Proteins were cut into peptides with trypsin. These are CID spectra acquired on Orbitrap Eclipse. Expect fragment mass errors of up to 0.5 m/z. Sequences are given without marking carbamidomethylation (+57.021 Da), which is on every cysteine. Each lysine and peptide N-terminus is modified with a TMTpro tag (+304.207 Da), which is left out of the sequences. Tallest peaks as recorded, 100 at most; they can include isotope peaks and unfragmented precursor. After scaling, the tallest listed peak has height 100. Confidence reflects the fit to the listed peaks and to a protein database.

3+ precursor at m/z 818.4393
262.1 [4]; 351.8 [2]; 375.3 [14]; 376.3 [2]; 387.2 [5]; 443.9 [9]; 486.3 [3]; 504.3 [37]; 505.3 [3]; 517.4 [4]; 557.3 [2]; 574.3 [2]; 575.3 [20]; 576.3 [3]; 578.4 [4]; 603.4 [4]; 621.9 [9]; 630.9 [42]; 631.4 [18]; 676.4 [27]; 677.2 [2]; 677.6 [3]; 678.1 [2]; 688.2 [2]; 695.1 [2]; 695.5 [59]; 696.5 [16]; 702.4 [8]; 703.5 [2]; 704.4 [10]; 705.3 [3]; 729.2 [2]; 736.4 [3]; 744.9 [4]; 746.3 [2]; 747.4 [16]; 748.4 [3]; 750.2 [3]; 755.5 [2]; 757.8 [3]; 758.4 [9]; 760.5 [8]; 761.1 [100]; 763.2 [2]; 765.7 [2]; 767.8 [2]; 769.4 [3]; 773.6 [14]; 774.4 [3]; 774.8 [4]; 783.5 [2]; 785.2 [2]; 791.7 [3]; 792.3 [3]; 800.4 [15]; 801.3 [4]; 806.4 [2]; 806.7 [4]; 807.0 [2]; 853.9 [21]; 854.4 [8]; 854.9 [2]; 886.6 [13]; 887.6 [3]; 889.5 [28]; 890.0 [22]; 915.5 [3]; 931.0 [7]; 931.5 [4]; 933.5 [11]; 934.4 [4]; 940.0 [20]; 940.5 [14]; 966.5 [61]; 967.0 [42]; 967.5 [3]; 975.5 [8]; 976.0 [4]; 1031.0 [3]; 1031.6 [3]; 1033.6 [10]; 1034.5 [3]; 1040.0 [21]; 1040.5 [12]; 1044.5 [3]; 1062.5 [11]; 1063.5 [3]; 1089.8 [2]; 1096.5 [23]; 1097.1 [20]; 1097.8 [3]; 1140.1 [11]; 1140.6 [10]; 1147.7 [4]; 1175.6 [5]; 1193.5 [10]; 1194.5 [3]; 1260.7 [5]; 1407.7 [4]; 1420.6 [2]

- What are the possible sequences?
  GLGAVAIFNLMEDAATAEISR - near certain, 99%

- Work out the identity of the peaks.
  262.1 = y2; 375.3 = y3; 376.3 = y3+i; 443.9 = b7(2+); 486.3 = y4-18; 504.3 = y4; 505.3 = y4+i; 575.3 = y5; 576.3 = y5+i; 603.4 = b4; 621.9 = b10-18(2+); 630.9 = b10(2+); 676.4 = y6; 702.4 = b5; 703.5 = b5+i; 747.4 = y7; 748.4 = y7+i; 761.1 = b12(2+); 773.6 = b6; 800.4 = y8-18; 801.3 = y8-18+i; 853.9 = b14(2+); 886.6 = b7; 887.6 = b7+i; 889.5 = b15(2+); 915.5 = y9-18; 933.5 = y9; 934.4 = y9+i; 940.0 = b16(2+); 966.5 = b17-18(2+); 975.5 = b17(2+); 1033.6 = b8; 1034.5 = b8+i; 1040.0 = b18(2+); 1044.5 = y10-18; 1062.5 = y10; 1063.5 = y10+i; 1096.5 = b19(2+); 1140.1 = b20(2+); 1147.7 = b9; 1175.6 = y11-18; 1193.5 = y11; 1194.5 = y11+i; 1260.7 = b10; 1420.6 = y13